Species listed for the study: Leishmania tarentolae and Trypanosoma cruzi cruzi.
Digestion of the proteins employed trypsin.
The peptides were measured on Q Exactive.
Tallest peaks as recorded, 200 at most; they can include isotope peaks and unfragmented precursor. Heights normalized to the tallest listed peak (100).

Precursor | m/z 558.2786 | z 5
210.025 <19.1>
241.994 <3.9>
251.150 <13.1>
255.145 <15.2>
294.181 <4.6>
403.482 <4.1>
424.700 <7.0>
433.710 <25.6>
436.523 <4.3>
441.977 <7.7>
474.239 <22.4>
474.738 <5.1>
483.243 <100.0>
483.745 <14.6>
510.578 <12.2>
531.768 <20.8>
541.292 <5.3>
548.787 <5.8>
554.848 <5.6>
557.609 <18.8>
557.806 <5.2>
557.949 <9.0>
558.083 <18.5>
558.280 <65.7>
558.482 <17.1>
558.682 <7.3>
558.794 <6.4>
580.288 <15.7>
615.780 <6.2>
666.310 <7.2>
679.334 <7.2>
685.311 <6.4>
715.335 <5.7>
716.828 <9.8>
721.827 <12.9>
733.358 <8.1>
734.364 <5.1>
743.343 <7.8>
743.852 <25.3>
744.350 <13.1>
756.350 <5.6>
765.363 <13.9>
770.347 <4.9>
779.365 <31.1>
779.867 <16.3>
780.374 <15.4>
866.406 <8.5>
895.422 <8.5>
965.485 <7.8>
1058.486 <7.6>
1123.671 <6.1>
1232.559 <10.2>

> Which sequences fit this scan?
LHTAGRDDVPPVPTTATYDTEQM(ox)KK, very strong, 99%

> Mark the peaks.
  483.243 b9++
  558.280 prec^5
  433.710 b8++
  474.239 b9-H2O++
  531.768 b10++
  558.482 prec^5 iso1
  580.288 b11++
  483.745 b9++ iso1
  765.363 y13++
  251.150 b2
  510.578 y13+++
  716.828 y12++
  895.422 y7
  866.406 b8
  733.358 y13-CH4SO++
  965.485 b9
  1058.486 y8
  558.682 prec^5 iso2
  666.310 y11++
  679.334 y5
  424.700 b8-H2O++
  615.780 y10++
  756.350 y13-H2O++
  474.738 b9-H2O++ iso1
  294.181 internal-VPP

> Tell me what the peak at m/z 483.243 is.
It is b9++ at m/z 483.243: the first 9 residues (LHTAGRDDV), charge 2+.